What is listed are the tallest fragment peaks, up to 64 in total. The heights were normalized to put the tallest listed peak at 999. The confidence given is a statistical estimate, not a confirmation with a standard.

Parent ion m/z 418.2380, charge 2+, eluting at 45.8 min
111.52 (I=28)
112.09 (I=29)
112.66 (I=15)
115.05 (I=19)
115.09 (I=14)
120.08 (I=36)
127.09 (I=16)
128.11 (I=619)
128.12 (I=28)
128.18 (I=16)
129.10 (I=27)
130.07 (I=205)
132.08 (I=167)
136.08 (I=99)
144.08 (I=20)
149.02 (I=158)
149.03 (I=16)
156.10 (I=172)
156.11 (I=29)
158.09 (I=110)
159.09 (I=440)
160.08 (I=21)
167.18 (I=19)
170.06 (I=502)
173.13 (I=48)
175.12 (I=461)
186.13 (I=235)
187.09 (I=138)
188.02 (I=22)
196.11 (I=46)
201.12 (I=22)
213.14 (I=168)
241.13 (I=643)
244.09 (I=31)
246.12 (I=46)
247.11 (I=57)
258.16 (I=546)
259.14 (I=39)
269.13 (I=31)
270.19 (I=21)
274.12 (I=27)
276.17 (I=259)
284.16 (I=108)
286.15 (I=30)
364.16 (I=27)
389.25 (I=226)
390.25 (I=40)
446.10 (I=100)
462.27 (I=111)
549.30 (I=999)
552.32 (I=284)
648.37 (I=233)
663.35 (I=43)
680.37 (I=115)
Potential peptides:
1) (+42.01)-IQYLTR (prob. 70%)
2) (+42.01)-IQYITR (prob. 30%)
Mass alone cannot separate the I and L versions.
Precursor neutral mass: 834.461 Da
Fragment annotation (best match): 128.11 = a1+; 175.12 = y1+; 552.32 = y4+; 276.17 = y2+; 389.25 = y3+; 156.10 = b1+; 680.37 = y5+; 158.09 = y1-NH3+; 284.16 = b2+; 136.08 = imm Y; 663.35 = y5-NH3+; 259.14 = y2-NH3+; 112.09 = imm R-NH3

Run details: This one is from Homo sapiens. Protein digestion was performed with trypsin. Fragmentation was carried out by HCD.